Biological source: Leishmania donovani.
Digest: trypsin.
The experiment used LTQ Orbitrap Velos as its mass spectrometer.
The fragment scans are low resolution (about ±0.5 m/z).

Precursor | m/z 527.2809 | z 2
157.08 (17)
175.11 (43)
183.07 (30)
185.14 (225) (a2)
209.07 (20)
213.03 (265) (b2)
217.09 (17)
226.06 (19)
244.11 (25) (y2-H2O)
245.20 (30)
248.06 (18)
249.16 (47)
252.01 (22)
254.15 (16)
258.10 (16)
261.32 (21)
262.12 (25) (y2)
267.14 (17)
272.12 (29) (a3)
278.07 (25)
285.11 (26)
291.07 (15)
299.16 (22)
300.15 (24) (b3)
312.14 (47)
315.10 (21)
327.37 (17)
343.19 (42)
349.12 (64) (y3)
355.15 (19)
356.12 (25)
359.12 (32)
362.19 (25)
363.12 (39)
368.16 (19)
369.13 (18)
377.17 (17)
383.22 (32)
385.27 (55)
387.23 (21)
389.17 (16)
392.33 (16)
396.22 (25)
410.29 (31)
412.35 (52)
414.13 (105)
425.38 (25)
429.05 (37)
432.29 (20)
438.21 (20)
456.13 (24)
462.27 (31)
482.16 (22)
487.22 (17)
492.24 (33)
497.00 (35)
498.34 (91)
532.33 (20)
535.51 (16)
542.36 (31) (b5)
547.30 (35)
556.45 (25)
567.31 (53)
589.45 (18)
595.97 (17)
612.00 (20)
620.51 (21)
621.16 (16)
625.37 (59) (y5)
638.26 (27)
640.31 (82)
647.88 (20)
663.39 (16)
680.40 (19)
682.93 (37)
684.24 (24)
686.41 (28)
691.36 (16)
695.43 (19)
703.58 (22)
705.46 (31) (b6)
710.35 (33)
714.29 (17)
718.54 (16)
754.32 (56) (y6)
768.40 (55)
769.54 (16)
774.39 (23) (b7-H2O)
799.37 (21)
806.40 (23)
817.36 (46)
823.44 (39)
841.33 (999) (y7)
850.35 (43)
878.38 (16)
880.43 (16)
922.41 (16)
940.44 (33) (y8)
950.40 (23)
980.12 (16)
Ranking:
- LVSELYSDK | very strong
Molecular formula: C47H76N10O17
Monoisotopic mass: 1052.5390 Da
Precursor mass error: +7.8 ppm
Matched intensity: 44%
Cleavages seen: 7 of 8
Precursor neutral mass: 1052.547 Da
Residues the ladder does not order: D8-K9